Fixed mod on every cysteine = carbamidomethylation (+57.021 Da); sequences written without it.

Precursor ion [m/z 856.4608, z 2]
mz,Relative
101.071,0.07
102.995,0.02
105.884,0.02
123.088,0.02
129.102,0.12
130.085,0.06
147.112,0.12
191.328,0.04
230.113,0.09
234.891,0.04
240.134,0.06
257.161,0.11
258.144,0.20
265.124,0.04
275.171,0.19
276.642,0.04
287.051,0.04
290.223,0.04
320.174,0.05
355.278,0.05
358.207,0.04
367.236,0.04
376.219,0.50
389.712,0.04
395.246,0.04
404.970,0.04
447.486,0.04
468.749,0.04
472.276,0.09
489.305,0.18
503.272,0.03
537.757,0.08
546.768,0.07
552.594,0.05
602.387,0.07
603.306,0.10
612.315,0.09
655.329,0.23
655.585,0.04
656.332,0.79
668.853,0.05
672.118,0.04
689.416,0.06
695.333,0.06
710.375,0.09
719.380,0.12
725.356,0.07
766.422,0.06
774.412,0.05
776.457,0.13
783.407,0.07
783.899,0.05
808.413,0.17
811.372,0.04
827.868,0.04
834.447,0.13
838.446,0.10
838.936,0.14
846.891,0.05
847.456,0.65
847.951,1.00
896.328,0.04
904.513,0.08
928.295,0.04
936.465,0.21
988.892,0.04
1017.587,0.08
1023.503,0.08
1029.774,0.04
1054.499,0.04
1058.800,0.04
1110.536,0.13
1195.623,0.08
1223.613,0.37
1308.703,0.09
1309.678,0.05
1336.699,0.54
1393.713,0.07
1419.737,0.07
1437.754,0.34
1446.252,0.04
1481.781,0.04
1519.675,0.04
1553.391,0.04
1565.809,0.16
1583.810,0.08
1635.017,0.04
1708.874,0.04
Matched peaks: 147.112 -> y1+ +K, 275.171 -> y2+ +Q, 376.219 -> y3+ +T, 489.305 -> y4+ +L, 602.387 -> y5+ +L, 689.416 -> y6+ +S, 776.457 -> y7+ +S, 904.513 -> y8+ +Q, 1017.587 -> y9+ +L, 320.174 -> b2+ +YR, 695.333 -> b5+ +NNF, 808.413 -> b6+ +L, 936.465 -> b7+ +Q, 1023.503 -> b8+ +S, 1110.536 -> b9+ +S, 1223.613 -> b10+ +L, 612.315 -> b10++, 1336.699 -> b11+ +L, 668.853 -> b11++, 1437.754 -> b12+ +T, 719.380 -> b12++, 1565.809 -> b13+ +Q, 783.407 -> b13++, 129.102 -> y1-H2O+, 130.085 -> y1-NH3+, 257.161 -> y2-H2O+, 258.144 -> y2-NH3+, 358.207 -> y3-H2O+, 472.276 -> y4-NH3+, 766.422 -> y13-NH3++, 546.768 -> b9-H2O++, 603.306 -> b10-H2O++, 1419.737 -> b12-H2O+, 710.375 -> b12-H2O++, 774.412 -> b13-H2O++, 1195.623 -> a10+, 1308.703 -> a11+, 847.456 -> prec-H2O++, 847.951 -> prec-NH3++, 230.113 -> internal-TQ, 101.071 -> Imm-Q
Peptide call: YRNNFLQSSLLTQK (high, 99%)
Elemental formula: C76H122N22O23
Calculated mass: 1710.9053 Da
Share of listed intensity explained: 68%
Measured neutral mass: 1710.907 Da

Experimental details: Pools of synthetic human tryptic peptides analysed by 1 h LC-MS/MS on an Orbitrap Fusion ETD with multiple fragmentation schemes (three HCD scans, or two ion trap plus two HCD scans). Sample details: run type: standard. For these spectra the fragmentation method was HCD. No biological sample was used; the peptides were synthesised.